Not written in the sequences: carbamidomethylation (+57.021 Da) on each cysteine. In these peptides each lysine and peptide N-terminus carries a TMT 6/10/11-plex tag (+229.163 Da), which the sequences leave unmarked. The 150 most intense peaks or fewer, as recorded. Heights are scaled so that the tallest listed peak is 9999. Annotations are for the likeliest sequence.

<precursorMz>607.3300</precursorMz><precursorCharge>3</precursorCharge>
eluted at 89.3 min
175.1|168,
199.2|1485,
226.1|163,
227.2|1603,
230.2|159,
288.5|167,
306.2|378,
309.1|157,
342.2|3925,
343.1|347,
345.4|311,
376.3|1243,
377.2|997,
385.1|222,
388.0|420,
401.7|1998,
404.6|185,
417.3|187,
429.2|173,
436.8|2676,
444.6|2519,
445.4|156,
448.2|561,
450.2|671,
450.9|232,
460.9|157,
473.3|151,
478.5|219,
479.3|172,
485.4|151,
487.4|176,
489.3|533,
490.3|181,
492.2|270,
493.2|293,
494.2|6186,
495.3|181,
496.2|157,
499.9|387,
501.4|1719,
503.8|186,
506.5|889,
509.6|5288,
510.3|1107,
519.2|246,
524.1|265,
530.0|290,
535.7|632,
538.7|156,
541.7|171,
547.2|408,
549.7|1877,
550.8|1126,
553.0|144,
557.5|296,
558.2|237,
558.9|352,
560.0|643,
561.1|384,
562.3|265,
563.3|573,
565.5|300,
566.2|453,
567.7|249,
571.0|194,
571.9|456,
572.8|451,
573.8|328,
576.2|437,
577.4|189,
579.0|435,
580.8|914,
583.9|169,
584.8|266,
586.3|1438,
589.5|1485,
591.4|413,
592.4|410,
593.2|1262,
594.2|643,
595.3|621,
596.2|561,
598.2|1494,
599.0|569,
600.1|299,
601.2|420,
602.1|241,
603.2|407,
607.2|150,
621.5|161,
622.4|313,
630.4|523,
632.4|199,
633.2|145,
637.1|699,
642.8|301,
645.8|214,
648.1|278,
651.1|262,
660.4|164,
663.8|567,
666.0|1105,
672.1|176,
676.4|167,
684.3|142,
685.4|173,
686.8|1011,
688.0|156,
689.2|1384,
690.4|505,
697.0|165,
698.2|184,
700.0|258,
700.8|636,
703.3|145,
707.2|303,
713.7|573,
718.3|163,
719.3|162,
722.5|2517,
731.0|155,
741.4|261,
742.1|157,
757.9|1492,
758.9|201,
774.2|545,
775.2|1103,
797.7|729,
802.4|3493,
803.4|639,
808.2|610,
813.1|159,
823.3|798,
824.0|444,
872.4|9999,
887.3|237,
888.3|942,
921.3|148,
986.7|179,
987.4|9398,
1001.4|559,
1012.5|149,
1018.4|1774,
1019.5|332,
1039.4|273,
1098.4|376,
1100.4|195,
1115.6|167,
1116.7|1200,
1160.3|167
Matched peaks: 306.2 -> y2 +MR, 448.2 -> y4 +AA, 519.2 -> y5 +A, 648.1 -> y6 +E, 808.2 -> y7 +C, 1018.4 -> y9 +PI, 509.6 -> y9(2+), 566.2 -> y10(2+) +L, 576.2 -> b3 +QAF, 689.2 -> b4 +L, 802.4 -> b5 +L, 401.7 -> b5(2+), 506.5 -> b7(2+) +PI, 686.8 -> b10(2+) +CEA, 722.5 -> b11(2+) +A, 757.9 -> b12(2+) +A, 577.4 -> b3 13C, 690.4 -> b4 13C, 803.4 -> b5 13C, 1019.5 -> y9 13C
Best hit: QAFLLPICEAAAMR [firm, 99%]
Molecular formula: C78[13C]4H135N20[15N]O21S2; Precursor error: -0.3 ppm; Explained intensity: 22%; Backbone bonds with an ion: 9 of 13; Protein match: Ral GTPase-activating protein subunit alpha-1 (Ralgapa1, Q6GYP7); Measured neutral mass: 1818.968 Da; Order not shown by the fragments: Q1-F3, P6-I7, M13-R14

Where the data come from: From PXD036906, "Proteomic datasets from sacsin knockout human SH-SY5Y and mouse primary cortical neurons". The biological material was derived from Mus musculus. Protein cleavage by trypsin. Precursors were fragmented using CID. Fragment masses are of low resolution, good to about 0.5 m/z.